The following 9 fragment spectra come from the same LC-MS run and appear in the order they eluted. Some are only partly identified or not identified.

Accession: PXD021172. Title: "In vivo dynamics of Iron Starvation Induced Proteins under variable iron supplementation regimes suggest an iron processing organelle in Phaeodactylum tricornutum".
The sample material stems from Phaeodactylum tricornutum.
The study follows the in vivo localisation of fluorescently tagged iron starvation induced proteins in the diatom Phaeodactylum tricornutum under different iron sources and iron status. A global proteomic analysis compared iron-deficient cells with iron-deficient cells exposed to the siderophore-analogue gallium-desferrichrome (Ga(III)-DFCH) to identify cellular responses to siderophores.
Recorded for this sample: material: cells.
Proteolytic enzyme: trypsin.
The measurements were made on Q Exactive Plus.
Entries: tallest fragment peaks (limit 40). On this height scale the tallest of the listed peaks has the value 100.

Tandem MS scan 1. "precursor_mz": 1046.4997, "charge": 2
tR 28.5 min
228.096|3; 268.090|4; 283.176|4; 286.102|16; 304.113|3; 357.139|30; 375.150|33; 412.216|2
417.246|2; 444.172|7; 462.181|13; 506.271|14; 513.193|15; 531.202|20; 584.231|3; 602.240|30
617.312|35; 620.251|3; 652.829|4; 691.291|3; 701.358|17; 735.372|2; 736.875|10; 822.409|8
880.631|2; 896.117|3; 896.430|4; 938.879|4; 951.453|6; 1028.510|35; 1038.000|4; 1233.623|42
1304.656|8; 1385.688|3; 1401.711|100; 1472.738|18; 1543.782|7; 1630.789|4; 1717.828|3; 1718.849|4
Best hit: (+42.01)-SSSASSAAPAPGKESTQPSFR 99%
Protein: Uncharacterized protein (PTTT1_LOCUS8414, A0A8J9S1B3)
Annotation:
228.096|3 <?>; 268.090|4 <?>; 283.176|4 <internal PGK>; 286.102|16 <b3-H2O>; 304.113|3 <b3>; 357.139|30 <b4-H2O>; 375.150|33 <b4>; 412.216|2 <internal PGKE>
417.246|2 <?>; 444.172|7 <b5-H2O>; 462.181|13 <b5>; 506.271|14 <y4>; 513.193|15 <?>; 531.202|20 <b6-H2O>; 584.231|3 <?>; 602.240|30 <b7-H2O>
617.312|35 <y11(2+)>; 620.251|3 <b7>; 652.829|4 <y12(2+)>; 691.291|3 <b8>; 701.358|17 <y13(2+)>; 735.372|2 <y6>; 736.875|10 <y14(2+)>; 822.409|8 <y7>
880.631|2 <?>; 896.117|3 <?>; 896.430|4 <?>; 938.879|4 <?>; 951.453|6 <y8>; 1028.510|35 <?>; 1038.000|4 <?>; 1233.623|42 <y11>
1304.656|8 <y12>; 1385.688|3 <?>; 1401.711|100 <y13>; 1472.738|18 <y14>; 1543.782|7 <y15>; 1630.789|4 <?>; 1717.828|3 <y17>; 1718.849|4 <?>

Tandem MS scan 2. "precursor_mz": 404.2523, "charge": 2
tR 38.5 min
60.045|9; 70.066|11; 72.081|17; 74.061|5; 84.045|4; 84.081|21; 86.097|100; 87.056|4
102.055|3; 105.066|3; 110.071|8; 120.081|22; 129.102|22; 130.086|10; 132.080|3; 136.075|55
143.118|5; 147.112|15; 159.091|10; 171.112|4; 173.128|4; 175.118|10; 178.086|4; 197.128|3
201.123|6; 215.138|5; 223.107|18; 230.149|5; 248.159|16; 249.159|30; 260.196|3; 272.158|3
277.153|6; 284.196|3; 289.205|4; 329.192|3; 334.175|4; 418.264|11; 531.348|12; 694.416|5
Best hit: LYIGLTK 99%
Protein: Helicase C-terminal domain-containing protein (PTTT1_LOCUS24061, A0A8J9S5L4)
Annotation:
60.045|9 <?>; 70.066|11 <?>; 72.081|17 <?>; 74.061|5 <imm. T>; 84.045|4 <?>; 84.081|21 <imm. K-NH3>; 86.097|100 <imm. L/I>; 87.056|4 <?>
102.055|3 <?>; 105.066|3 <?>; 110.071|8 <?>; 120.081|22 <?>; 129.102|22 <y1-H2O>; 130.086|10 <y1-NH3>; 132.080|3 <?>; 136.075|55 <imm. Y>
143.118|5 <internal IG-CO>; 147.112|15 <y1>; 159.091|10 <?>; 171.112|4 <internal IG>; 173.128|4 <?>; 175.118|10 <?>; 178.086|4 <?>; 197.128|3 <internal LT-H2O>
201.123|6 <y4-NH3(2+)>; 215.138|5 <internal LT>; 223.107|18 <?>; 230.149|5 <y2-H2O>; 248.159|16 <y2>; 249.159|30 <a2>; 260.196|3 <?>; 272.158|3 <internal GLT>
277.153|6 <b2>; 284.196|3 <internal IGL>; 289.205|4 <?>; 329.192|3 <?>; 334.175|4 <internal YIG>; 418.264|11 <y4>; 531.348|12 <y5>; 694.416|5 <y6>

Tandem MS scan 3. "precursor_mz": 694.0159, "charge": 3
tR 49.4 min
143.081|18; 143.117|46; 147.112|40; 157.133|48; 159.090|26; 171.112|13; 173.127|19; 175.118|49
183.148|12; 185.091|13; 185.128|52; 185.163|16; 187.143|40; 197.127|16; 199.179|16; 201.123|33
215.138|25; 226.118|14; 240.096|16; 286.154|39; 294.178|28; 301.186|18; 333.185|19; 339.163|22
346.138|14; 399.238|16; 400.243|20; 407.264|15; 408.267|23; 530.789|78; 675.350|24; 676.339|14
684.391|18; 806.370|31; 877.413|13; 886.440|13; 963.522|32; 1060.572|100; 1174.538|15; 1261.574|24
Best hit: AADSFESLAQPPALESYKR 60%
Annotation:
143.081|18 <b2>; 143.117|46 <?>; 147.112|40 <?>; 157.133|48 <?>; 159.090|26 <?>; 171.112|13 <?>; 173.127|19 <?>; 175.118|49 <y1>
183.148|12 <?>; 185.091|13 <?>; 185.128|52 <?>; 185.163|16 <?>; 187.143|40 <?>; 197.127|16 <?>; 199.179|16 <?>; 201.123|33 <?>
215.138|25 <?>; 226.118|14 <?>; 240.096|16 <b3-H2O>; 286.154|39 <?>; 294.178|28 <?>; 301.186|18 <?>; 333.185|19 <?>; 339.163|22 <?>
346.138|14 <?>; 399.238|16 <?>; 400.243|20 <?>; 407.264|15 <?>; 408.267|23 <?>; 530.789|78 <y9(2+)>; 675.350|24 <?>; 676.339|14 <?>
684.391|18 <?>; 806.370|31 <?>; 877.413|13 <?>; 886.440|13 <?>; 963.522|32 <y8>; 1060.572|100 <y9>; 1174.538|15 <?>; 1261.574|24 <?>

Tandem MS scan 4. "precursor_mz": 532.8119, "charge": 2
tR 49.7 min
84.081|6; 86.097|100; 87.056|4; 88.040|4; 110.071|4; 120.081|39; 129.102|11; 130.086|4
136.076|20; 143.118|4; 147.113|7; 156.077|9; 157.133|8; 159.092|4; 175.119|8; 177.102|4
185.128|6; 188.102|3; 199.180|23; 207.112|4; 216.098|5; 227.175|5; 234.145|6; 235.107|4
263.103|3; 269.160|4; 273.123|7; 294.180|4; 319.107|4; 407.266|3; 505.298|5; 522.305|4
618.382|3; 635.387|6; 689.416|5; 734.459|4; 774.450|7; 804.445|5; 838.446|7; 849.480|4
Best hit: ILNGM(+15.99)ILFK 99%
Protein: Large ribosomal subunit protein uL5c (rpl5, A0T0J1)
Annotation:
84.081|6 <imm. K-NH3>; 86.097|100 <imm. L/I>; 87.056|4 <imm. N>; 88.040|4 <?>; 110.071|4 <?>; 120.081|39 <imm. F>; 129.102|11 <y1-H2O>; 130.086|4 <y1-NH3>
136.076|20 <?>; 143.118|4 <?>; 147.113|7 <y1>; 156.077|9 <?>; 157.133|8 <?>; 159.092|4 <?>; 175.119|8 <?>; 177.102|4 <?>
185.128|6 <?>; 188.102|3 <?>; 199.180|23 <a2>; 207.112|4 <?>; 216.098|5 <?>; 227.175|5 <b2>; 234.145|6 <?>; 235.107|4 <?>
263.103|3 <?>; 269.160|4 <?>; 273.123|7 <?>; 294.180|4 <y2>; 319.107|4 <internal NGM(+15.99)>; 407.266|3 <y3>; 505.298|5 <?>; 522.305|4 <?>
618.382|3 <?>; 635.387|6 <?>; 689.416|5 <?>; 734.459|4 <?>; 774.450|7 <y7-CH4SO>; 804.445|5 <?>; 838.446|7 <y7>; 849.480|4 <?>

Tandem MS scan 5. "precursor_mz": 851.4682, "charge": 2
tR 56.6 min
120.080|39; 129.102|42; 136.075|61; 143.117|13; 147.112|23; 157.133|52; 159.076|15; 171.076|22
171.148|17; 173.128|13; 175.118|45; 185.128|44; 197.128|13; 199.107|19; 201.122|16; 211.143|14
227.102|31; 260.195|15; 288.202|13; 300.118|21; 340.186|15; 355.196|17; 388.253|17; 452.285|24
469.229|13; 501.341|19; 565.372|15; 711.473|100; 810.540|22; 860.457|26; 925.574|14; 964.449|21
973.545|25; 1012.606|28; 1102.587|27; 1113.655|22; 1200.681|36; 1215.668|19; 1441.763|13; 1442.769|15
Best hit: ALSTESTSDVPLLQIK 99%
Protein: Uncharacterized protein (PTTT1_LOCUS32895, A0A8J9X8U2)
Annotation:
120.080|39 <?>; 129.102|42 <y1-H2O>; 136.075|61 <?>; 143.117|13 <?>; 147.112|23 <y1>; 157.133|52 <a2>; 159.076|15 <?>; 171.076|22 <?>
171.148|17 <?>; 173.128|13 <internal LS-CO>; 175.118|45 <?>; 185.128|44 <b2>; 197.128|13 <internal VP>; 199.107|19 <?>; 201.122|16 <internal LS>; 211.143|14 <internal PL>
227.102|31 <?>; 260.195|15 <y2>; 288.202|13 <?>; 300.118|21 <?>; 340.186|15 <?>; 355.196|17 <b4-H2O>; 388.253|17 <y3>; 452.285|24 <internal PLLQ>
469.229|13 <?>; 501.341|19 <y4>; 565.372|15 <internal PLLQI>; 711.473|100 <y6>; 810.540|22 <y7>; 860.457|26 <?>; 925.574|14 <y8>; 964.449|21 <?>
973.545|25 <?>; 1012.606|28 <y9>; 1102.587|27 <?>; 1113.655|22 <y10>; 1200.681|36 <y11>; 1215.668|19 <?>; 1441.763|13 <?>; 1442.769|15 <?>

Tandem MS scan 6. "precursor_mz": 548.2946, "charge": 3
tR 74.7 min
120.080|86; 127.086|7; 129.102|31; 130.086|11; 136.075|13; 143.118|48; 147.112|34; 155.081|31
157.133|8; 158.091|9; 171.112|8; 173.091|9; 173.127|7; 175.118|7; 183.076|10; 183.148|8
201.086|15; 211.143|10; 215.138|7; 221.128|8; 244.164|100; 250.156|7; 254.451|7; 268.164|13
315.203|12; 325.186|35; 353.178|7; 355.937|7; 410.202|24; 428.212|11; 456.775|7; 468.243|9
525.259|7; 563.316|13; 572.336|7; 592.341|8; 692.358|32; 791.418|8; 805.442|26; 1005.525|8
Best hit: EAGIGPLAELETFAPK 99%
Protein: GLNA, glutamine synthase (GLNA, B7G6Q6)
Annotation:
120.080|86 <imm. F>; 127.086|7 <internal GP-CO>; 129.102|31 <y1-H2O>; 130.086|11 <y1-NH3>; 136.075|13 <?>; 143.118|48 <internal GI-CO>; 147.112|34 <y1>; 155.081|31 <internal GP>
157.133|8 <?>; 158.091|9 <?>; 171.112|8 <internal GI>; 173.091|9 <a2>; 173.127|7 <?>; 175.118|7 <?>; 183.076|10 <b2-H2O>; 183.148|8 <internal PL-CO>
201.086|15 <b2>; 211.143|10 <internal PL>; 215.138|7 <?>; 221.128|8 <?>; 244.164|100 <y2>; 250.156|7 <?>; 254.451|7 <?>; 268.164|13 <internal IGP>
315.203|12 <y3>; 325.186|35 <internal GIGP>; 353.178|7 <b4-H2O>; 355.937|7 <?>; 410.202|24 <b5-H2O>; 428.212|11 <b5>; 456.775|7 <?>; 468.243|9 <?>
525.259|7 <b6>; 563.316|13 <y5>; 572.336|7 <?>; 592.341|8 <?>; 692.358|32 <y6>; 791.418|8 <?>; 805.442|26 <y7>; 1005.525|8 <y9>

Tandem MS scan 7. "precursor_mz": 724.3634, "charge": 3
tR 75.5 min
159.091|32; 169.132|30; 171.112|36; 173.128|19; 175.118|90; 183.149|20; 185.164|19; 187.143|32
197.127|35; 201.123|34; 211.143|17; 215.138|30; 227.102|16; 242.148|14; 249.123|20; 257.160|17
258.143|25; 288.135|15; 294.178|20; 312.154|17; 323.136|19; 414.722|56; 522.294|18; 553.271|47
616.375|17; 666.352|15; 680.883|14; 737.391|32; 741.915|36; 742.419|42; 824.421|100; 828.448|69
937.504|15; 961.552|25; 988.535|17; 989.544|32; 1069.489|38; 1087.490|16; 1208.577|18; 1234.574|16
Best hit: AEDRDVGSVASFISALSFGSR 90%
Protein: dihydropteroate synthase (PTTT1_LOCUS37899, A0A8J9X7K3)
Annotation:
159.091|32 <?>; 169.132|30 <?>; 171.112|36 <?>; 173.128|19 <?>; 175.118|90 <y1>; 183.149|20 <?>; 185.164|19 <?>; 187.143|32 <?>
197.127|35 <?>; 201.123|34 <?>; 211.143|17 <?>; 215.138|30 <?>; 227.102|16 <?>; 242.148|14 <?>; 249.123|20 <?>; 257.160|17 <?>
258.143|25 <internal SVA>; 288.135|15 <?>; 294.178|20 <?>; 312.154|17 <?>; 323.136|19 <?>; 414.722|56 <?>; 522.294|18 <?>; 553.271|47 <y5>
616.375|17 <?>; 666.352|15 <y6>; 680.883|14 <?>; 737.391|32 <y7>; 741.915|36 <?>; 742.419|42 <?>; 824.421|100 <y8>; 828.448|69 <?>
937.504|15 <y9>; 961.552|25 <?>; 988.535|17 <?>; 989.544|32 <?>; 1069.489|38 <b11-H2O>; 1087.490|16 <b11>; 1208.577|18 <?>; 1234.574|16 <b12>

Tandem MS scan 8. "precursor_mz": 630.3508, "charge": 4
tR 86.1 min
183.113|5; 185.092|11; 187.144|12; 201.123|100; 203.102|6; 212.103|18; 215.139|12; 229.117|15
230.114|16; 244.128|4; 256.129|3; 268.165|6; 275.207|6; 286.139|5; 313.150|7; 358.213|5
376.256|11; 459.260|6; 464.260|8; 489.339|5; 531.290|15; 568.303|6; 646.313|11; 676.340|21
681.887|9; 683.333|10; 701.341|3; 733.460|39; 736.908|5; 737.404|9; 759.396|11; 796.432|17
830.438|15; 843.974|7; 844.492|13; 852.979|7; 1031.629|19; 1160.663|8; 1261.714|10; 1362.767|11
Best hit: DIGTAAATILTQTTEGLQPFLTKK 99%
Protein: NmrA-like domain-containing protein (PTTT1_LOCUS7629, A0A8J9S3J2)
Annotation:
183.113|5 <?>; 185.092|11 <internal TT-H2O>; 187.144|12 <internal TI-CO>; 201.123|100 <a2>; 203.102|6 <internal TT>; 212.103|18 <internal TQ-H2O>; 215.139|12 <internal TI>; 229.117|15 <b2>
230.114|16 <internal TQ>; 244.128|4 <internal TAA>; 256.129|3 <?>; 268.165|6 <?>; 275.207|6 <y2>; 286.139|5 <b3>; 313.150|7 <?>; 358.213|5 <internal PFL>
376.256|11 <y3>; 459.260|6 <internal PFLT>; 464.260|8 <?>; 489.339|5 <y4>; 531.290|15 <y14(3+)>; 568.303|6 <?>; 646.313|11 <?>; 676.340|21 <?>
681.887|9 <y12(2+)>; 683.333|10 <b8-H2O>; 701.341|3 <b8>; 733.460|39 <y6>; 736.908|5 <y13-H2O(2+)>; 737.404|9 <y13-NH3(2+)>; 759.396|11 <?>; 796.432|17 <y14(2+)>
830.438|15 <?>; 843.974|7 <y15-H2O(2+)>; 844.492|13 <y7-NH3>; 852.979|7 <y15(2+)>; 1031.629|19 <y9>; 1160.663|8 <y10>; 1261.714|10 <y11>; 1362.767|11 <y12>

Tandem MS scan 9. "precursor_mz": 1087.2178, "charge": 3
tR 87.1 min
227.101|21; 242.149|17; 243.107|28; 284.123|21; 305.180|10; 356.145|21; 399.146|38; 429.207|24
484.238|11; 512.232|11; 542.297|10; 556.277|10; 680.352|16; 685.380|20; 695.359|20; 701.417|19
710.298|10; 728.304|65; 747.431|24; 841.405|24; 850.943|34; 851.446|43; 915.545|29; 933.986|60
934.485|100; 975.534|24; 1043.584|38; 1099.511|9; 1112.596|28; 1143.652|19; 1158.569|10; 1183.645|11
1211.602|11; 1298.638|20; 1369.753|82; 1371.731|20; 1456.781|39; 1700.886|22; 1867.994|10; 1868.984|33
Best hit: SVNQIQSNYGALDWNLSPEEVTILDLAAAK 60%
Annotation:
227.101|21 <?>; 242.149|17 <internal GAL>; 243.107|28 <?>; 284.123|21 <b3-NH3>; 305.180|10 <?>; 356.145|21 <internal PEE>; 399.146|38 <?>; 429.207|24 <b4>
484.238|11 <?>; 512.232|11 <?>; 542.297|10 <?>; 556.277|10 <?>; 680.352|16 <?>; 685.380|20 <y13(2+)>; 695.359|20 <?>; 701.417|19 <y7>
710.298|10 <?>; 728.304|65 <?>; 747.431|24 <?>; 841.405|24 <?>; 850.943|34 <?>; 851.446|43 <?>; 915.545|29 <y9>; 933.986|60 <?>
934.485|100 <?>; 975.534|24 <?>; 1043.584|38 <?>; 1099.511|9 <?>; 1112.596|28 <?>; 1143.652|19 <y11>; 1158.569|10 <?>; 1183.645|11 <?>
1211.602|11 <?>; 1298.638|20 <?>; 1369.753|82 <y13>; 1371.731|20 <?>; 1456.781|39 <y14>; 1700.886|22 <?>; 1867.994|10 <?>; 1868.984|33 <?>